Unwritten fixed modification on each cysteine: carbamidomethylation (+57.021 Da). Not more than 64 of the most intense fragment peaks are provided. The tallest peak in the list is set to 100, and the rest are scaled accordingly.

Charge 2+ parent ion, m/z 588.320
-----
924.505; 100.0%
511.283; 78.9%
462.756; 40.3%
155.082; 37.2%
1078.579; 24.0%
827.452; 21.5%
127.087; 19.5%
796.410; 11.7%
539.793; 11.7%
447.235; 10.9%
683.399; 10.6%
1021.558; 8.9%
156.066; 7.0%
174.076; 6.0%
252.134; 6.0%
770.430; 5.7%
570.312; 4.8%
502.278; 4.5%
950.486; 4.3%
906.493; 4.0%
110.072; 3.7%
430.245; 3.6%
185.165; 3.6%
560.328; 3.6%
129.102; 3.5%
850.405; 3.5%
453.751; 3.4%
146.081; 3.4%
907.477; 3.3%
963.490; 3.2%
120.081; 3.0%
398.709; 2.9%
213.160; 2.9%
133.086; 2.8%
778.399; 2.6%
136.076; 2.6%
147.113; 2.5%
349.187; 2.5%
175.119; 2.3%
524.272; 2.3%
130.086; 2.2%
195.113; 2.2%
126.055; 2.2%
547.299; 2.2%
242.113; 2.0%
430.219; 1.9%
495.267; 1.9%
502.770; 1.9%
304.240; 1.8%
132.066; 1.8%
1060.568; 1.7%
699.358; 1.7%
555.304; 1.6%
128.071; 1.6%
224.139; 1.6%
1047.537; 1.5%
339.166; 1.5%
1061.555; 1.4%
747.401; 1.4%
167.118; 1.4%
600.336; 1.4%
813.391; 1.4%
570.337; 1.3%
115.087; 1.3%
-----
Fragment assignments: y1 = 147.113 | y3 = 430.245 | y5 = 683.399 | y6 = 770.430 | y7 = 827.452 | y8 = 924.505 | y8²⁺ = 462.756 | y9 = 1021.558 | y9²⁺ = 511.283 | y10 = 1078.579 | y10²⁺ = 539.793 | b2 = 155.082 | b3 = 252.134 | b4 = 349.187 | y1-H2O = 129.102 | y1-NH3 = 130.086 | y8-H2O = 906.493 | y8-NH3 = 907.477 | y8-H2O²⁺ = 453.751 | y9-H2O²⁺ = 502.278 | y9-NH3²⁺ = 502.770 | y10-H2O = 1060.568 | y10-NH3 = 1061.555 | a2 = 127.087 | a3 = 224.139 | int PP-CO = 167.118 | int PP = 195.113 | int PGS = 242.113 | int PPGS = 339.166 | int PGSPR = 495.267
Candidate: PGPPGSPRPWK
Est. probability: 99%
Alternative assignments: nothing close
Mods: none
Elemental formula: C55H82N16O13
Monoisotopic mass: 1174.6247 Da
Matched intensity: 79%
Source protein: Chromosome alignment-maintaining phosphoprotein 1 (CHAMP1, Q96JM3)
Protein positions: 314-324
Taxon: Homo sapiens
Residues whose order the peaks leave open: P7-R8, P9-W10

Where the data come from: The analysed material came from Homo sapiens. Sample conditions: strain: HEK293; material: cells; fraction: 07. The proteins underwent trypsin digestion. Fragmented by HCD.